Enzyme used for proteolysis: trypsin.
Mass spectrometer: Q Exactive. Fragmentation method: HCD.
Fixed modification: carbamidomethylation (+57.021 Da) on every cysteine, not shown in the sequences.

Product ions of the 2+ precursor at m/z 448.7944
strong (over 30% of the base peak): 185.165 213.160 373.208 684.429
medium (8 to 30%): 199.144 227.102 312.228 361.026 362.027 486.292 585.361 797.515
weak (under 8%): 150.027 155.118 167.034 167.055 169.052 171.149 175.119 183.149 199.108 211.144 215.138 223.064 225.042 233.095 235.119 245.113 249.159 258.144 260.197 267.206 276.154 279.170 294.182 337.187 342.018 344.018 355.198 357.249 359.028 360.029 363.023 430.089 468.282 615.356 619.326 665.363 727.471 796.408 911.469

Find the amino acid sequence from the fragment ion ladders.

The 2+ precursor at m/z 448.7944 corresponds to a neutral mass of 895.574 Da.

y fragments, read from the C-terminus, starting with one water and one proton (19.018):
y2 276.154: +257.136 = maybe A + W, or E + K, or R + T; order not shown
y3 373.208: +97.054 = P
y4 486.292: +113.084 = L/I
y5 585.361: +99.069 = V
y6 684.429: +99.068 = V
y7 797.515: +113.086 = L/I
MH+ exceeds the last y ion by 99.07, corresponding to V

From a start of one proton (1.007), the b ions read from the N-terminal end:
b2 213.160: +212.153 = maybe L/I + V; order not shown
b3 312.228: +99.068 = V

Reading, N- to C-terminus: VLVVLP<gap 257.136> (unresolved stretches are given as masses). L is written for L/I.

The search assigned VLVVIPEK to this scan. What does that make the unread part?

EK accounts for the 257.136 gap (calc. 257.138).
Total: 895.574 Da calculated, 895.574 Da from the precursor.

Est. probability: 0.99
Peak assignments:
ion	m/z
y2	276.154
y3	373.208
y4	486.292
y5	585.361
y6	684.429
y7	797.515
b2	213.160
b3	312.228
y2-H2O	258.144
y3-H2O	355.198
y4-H2O	468.282
a2	185.165
internal VV-CO	171.149
internal IP-CO	183.149
internal PE-CO	199.108
internal VV	199.144
internal IP	211.144
internal PE	227.102